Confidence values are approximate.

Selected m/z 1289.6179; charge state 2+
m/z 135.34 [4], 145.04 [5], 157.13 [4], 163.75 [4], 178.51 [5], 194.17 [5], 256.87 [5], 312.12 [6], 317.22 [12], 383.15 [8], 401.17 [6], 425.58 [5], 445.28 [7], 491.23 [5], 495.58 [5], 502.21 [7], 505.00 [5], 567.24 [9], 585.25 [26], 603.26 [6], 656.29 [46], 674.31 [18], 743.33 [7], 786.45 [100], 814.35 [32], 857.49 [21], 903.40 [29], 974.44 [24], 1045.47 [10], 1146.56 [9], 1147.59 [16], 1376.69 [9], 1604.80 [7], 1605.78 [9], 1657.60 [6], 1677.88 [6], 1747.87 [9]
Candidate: [Acetyl]-ADTATTASAAAASAASASSDAPPFQLGK
Chance of being right: 0.90
Other candidates: none
Mods: acetylation on the N-terminus; Error: +0.7 ppm; Cleavages seen: 12 of 27; Protein: Sideroflexin-5 (SFXN5, Q8TD22); Residues: 2-29; Organism: Homo sapiens; Order not shown by the fragments: A1-A4, S8-A10, S13-A17, S18-D20, P22-F24, L26-K28
Marked peaks:
m/z 317.22: y3
m/z 445.28: y4
m/z 786.45: y7
m/z 857.49: y8
m/z 1146.56: y11
m/z 1604.80: y17
m/z 401.17: b4
m/z 502.21: b5
m/z 603.26: b6
m/z 674.31: b7
m/z 903.40: b10
m/z 974.44: b11
m/z 1045.47: b12
m/z 312.12: b3-H2O
m/z 383.15: b4-H2O
m/z 585.25: b6-H2O
m/z 656.29: b7-H2O
m/z 743.33: b8-H2O
m/z 814.35: b9-H2O

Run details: The specimen is from Homo sapiens. Enzyme used for proteolysis: trypsin. Fragmentation technique: HCD.